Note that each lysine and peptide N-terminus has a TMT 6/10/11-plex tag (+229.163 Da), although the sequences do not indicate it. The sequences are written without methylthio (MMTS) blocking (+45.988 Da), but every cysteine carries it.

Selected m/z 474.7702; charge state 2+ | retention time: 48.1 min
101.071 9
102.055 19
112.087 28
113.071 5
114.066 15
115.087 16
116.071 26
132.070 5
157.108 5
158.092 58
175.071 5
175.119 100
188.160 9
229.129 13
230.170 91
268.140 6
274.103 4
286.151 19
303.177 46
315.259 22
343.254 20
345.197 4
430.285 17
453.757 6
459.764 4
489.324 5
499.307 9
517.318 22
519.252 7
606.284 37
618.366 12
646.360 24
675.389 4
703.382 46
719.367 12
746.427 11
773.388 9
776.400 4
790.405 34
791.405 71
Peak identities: {"175.12": "y1 +R", "303.18": "y3 +GA", "519.25": "y5 +SE", "606.28": "y6 +S", "343.25": "b1 +I", "430.29": "b2 +S", "517.32": "b3 +S", "646.36": "b4 +E", "703.38": "b5 +G", "157.11": "y1-H2O", "158.09": "y1-NH3", "229.13": "y2-NH3", "286.15": "y3-NH3", "499.31": "b3-H2O", "315.26": "a1", "489.32": "a3", "618.37": "a4", "675.39": "a5", "175.07": "int SS", "274.10": "int SEG", "102.06": "E immonium", "112.09": "R-NH3 immonium", "230.17": "tag ion"}
Sequence: ISSEGAR (prob. 0.99)
PTMs: only the fixed ones
Calculated monoisotopic mass: 947.5239 Da
Error: +2.1 ppm
Taxon: Oryctolagus cuniculus
Stretches of unproven order: none

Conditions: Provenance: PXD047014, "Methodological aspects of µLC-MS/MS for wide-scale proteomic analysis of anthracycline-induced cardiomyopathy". Species sampled: Oryctolagus cuniculus. The sample: strain: New Zealand White; material: left ventricular myocardium; tmt channels: daunorubicin-treated and saline control, 3 animals each. enzyme=trypsin. Recorded with HCD fragmentation (instrument: Q Exactive).